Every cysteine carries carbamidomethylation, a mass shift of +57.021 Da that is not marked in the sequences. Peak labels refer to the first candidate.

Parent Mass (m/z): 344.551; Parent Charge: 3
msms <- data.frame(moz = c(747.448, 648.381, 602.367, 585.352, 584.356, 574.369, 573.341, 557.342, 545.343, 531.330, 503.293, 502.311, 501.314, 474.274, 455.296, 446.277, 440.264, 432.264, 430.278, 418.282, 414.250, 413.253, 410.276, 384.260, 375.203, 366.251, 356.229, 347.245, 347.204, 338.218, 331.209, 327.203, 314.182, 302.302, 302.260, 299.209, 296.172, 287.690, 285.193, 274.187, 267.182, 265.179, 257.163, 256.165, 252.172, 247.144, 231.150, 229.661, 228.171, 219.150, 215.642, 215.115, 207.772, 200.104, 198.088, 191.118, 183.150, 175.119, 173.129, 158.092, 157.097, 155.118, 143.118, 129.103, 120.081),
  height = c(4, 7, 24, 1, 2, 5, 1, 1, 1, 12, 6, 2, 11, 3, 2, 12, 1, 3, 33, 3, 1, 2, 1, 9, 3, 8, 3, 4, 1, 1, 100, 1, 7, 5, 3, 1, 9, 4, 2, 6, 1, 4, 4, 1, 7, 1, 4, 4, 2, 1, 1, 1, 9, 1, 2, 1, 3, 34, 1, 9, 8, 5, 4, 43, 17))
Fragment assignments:
175.119  y1+
274.187  y2+
331.209  y3+
430.278  y4+
215.642  y4++
501.314  y5+
648.381  y6+
747.448  y7+
157.097  b2+
285.193  b3+
384.260  b4+
531.330  b5+
602.367  b6+
158.092  y1-NH3+
257.163  y2-NH3+
314.182  y3-NH3+
413.253  y4-NH3+
267.182  b3-H2O+
366.251  b4-H2O+
584.356  b6-H2O+
129.103  a2+
574.369  a6+
219.150  int. VF-CO
228.171  int. VK
247.144  int. VF
256.165  int. VGV
327.203  int. AVGV
375.203  int. FAVG
446.277  int. KVFA
120.081  F immonium
Top hit: GVKVFAVGVR
Confidence: 0.99
Alternative assignments: none found
Mods: none; Calculated monoisotopic mass: 1030.6287 Da; Share of listed intensity explained: 78%; Cleavages seen: 8 of 9; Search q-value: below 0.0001; Protein: Collagen alpha-3(VI) chain (COL6A3, P12111); Position in protein: 1770-1779; Species: Homo sapiens; Precursor neutral mass: 1030.631 Da; Order taken from the database: G1-V2

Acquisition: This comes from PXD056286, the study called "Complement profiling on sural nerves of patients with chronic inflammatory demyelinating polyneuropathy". Sample origin: Homo sapiens. Recorded for this sample: material: sural nerve. The proteins were cleaved with trypsin. Which instrument and fragmentation? Q Exactive HF and HCD.